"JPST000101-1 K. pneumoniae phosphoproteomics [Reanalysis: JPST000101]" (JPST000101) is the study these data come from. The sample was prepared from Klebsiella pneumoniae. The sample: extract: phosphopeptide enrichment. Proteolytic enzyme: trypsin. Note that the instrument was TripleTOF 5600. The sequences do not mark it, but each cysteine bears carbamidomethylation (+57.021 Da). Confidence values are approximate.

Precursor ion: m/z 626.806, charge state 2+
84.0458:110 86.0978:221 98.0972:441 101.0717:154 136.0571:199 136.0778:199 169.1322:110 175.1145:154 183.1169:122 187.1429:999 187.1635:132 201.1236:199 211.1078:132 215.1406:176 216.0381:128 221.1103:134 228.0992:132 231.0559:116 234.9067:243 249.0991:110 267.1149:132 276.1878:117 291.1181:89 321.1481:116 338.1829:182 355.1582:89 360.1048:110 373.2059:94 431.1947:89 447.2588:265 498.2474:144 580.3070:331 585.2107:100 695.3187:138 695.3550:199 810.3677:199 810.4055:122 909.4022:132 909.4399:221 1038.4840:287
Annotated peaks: {"y2": 338.1829, "y4": 580.3070, "y6": 810.3677, "y7": 909.4399, "y8": 1038.4840, "b2": 215.1406, "a2": 187.1429, "int. DDE": 360.1048, "imm(E-H2O)": 84.0458, "imm(L/I)": 86.0978, "imm(Y)": 136.0778}
Sequences that fit:
1) TIEVDDELYR, probability 0.99
Calculated monoisotopic mass: 1251.5983 Da; Matched intensity: 41%; Bonds covered: 5 of 9; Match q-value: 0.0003; Observed mass: 1251.597 Da; Residues whose order the peaks leave open: T1-I2, E7-L8, Y9-R10